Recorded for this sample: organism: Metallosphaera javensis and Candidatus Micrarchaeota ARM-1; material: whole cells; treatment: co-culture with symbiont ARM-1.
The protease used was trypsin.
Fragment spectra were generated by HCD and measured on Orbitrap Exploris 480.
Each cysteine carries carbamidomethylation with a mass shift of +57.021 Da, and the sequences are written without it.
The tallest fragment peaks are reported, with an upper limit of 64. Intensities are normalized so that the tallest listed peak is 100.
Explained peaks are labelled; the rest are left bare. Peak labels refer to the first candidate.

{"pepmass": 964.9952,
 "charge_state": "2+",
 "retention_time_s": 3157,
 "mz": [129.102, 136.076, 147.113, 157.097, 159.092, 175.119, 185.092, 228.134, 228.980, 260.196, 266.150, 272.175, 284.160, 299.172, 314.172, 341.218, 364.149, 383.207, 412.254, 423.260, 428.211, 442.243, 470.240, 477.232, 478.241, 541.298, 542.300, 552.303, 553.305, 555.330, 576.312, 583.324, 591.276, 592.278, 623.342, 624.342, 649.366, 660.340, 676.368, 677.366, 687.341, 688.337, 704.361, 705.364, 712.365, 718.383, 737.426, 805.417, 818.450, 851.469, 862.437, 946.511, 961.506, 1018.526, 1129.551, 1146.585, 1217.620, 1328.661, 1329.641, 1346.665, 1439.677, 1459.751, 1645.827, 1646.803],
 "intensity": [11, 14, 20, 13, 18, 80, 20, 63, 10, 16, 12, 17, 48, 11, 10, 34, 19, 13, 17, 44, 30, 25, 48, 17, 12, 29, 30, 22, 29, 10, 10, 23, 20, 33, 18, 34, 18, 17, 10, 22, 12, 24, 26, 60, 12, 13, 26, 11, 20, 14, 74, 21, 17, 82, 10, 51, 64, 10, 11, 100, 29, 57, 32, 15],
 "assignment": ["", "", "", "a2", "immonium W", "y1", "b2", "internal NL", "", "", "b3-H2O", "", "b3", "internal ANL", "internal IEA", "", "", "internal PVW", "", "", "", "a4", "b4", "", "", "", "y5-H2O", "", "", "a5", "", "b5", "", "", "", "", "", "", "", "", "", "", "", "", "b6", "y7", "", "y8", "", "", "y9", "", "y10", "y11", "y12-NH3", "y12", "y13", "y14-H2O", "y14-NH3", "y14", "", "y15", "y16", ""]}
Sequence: SPVWIEAQGVGSGTANLSR
Chance of being right: 99%
Elemental formula: C83H133N25O28 | Theoretical neutral mass: 1927.9752 Da | Error: +0.3 ppm | Explained intensity: 56% | Cleavages seen: 12 of 18 | Observed mass: 1927.976 Da | Termini: one end was not made by the enzyme | Residues whose order the peaks leave open: S1-P2, G13-S18